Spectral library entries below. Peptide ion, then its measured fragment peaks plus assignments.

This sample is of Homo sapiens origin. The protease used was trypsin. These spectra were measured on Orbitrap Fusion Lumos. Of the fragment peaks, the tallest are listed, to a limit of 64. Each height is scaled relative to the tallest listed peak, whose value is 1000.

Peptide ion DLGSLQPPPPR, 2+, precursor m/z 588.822
108.891 -- 33;
136.077 -- 38;
158.093 -- 38 y1-NH3;
175.119 -- 87 y1;
186.417 -- 44;
187.109 -- 59;
201.124 -- 183 a2;
215.103 -- 49;
228.136 -- 64;
229.120 -- 113 b2;
286.141 -- 64 b3;
355.163 -- 145 b4-H2O;
373.175 -- 120 b4;
440.258 -- 69;
466.279 -- 100 y4;
468.248 -- 129 b5-H2O;
500.286 -- 92;
563.334 -- 1000 y5;
663.347 -- 67;
681.338 -- 171;
691.391 -- 201 y6;
734.379 -- 110;
804.482 -- 68 y7;
845.469 -- 140;
948.528 -- 147 y9;
992.551 -- 61
Chance of being right: 0.99

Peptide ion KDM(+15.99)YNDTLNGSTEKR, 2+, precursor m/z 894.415
123.698 -- 52;
129.102 -- 73;
138.063 -- 62;
175.119 -- 219 y1;
178.318 -- 260;
195.138 -- 67;
203.407 -- 74;
239.021 -- 85;
263.068 -- 75;
286.010 -- 64;
303.215 -- 329 y2;
327.168 -- 96 b3-CH4SO;
488.189 -- 83;
514.908 -- 70;
533.308 -- 87 y4;
541.764 -- 87;
677.359 -- 256 y6;
690.831 -- 88 y12-NH3^2;
741.352 -- 175;
791.405 -- 125 y7;
792.410 -- 130;
853.913 -- 291;
862.416 -- 571 prec-CH4SO^2;
862.918 -- 1000 prec-CH4SO^2 iso1;
877.398 -- 126;
885.408 -- 141 prec-H2O^2;
885.912 -- 274 prec-NH3^2;
886.401 -- 222;
886.891 -- 97;
904.492 -- 124 y8;
1005.538 -- 203 y9;
1006.532 -- 208;
1120.568 -- 130 y10;
1121.553 -- 141;
1234.596 -- 179 y11;
1397.641 -- 123;
1398.674 -- 130
Chance of being right: 0.99